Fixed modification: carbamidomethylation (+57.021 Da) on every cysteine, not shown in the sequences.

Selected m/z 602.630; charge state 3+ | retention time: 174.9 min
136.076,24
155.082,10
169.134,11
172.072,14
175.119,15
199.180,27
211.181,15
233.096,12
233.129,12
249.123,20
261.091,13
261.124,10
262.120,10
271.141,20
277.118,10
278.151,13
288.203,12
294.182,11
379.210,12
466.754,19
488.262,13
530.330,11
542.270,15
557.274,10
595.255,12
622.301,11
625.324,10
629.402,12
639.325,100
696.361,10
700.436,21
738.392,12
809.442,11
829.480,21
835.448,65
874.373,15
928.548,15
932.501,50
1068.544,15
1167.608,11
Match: MEGPPTFNPPVPYFGR
Est. probability: 99%
Modifications: none
Molecular formula: C85H120N20O22S
Theoretical neutral mass: 1804.8607 Da
Protein: Galectin-4 (LGALS4, P56470)
Protein positions: 182-197
Observed mass: 1804.868 Da
Order taken from the database: M1-E2, G3-P4, P5-N8, F14-G15
Assignments: 639.325 y5; 835.448 y7; 932.501 y8; 136.076 Imm-Y; 249.123 int TF; 466.754 y8(2+); 542.270 y4; 874.373 b8; 175.119 y1; 261.091 b2; 379.210 y3; 233.129 int PY-CO; 595.255 b6-H2O; 738.392 y6; 233.096 a2; 622.301 y5-NH3; 294.182 int PPV; 557.274 int PPTFN; 696.361 y12(2+); 262.120 int FN; 155.082 int GP; 261.124 int PY

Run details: Sample from Homo sapiens. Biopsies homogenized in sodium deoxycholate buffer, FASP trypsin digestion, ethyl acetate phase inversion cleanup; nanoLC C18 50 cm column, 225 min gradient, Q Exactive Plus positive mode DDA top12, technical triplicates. The sample: material: colon mucosa biopsy (sigmoid); clinical group: healthy control; method: nanoLC C18, Q Exactive Plus, positive DDA, label-free. Spectra were acquired by HCD fragmentation.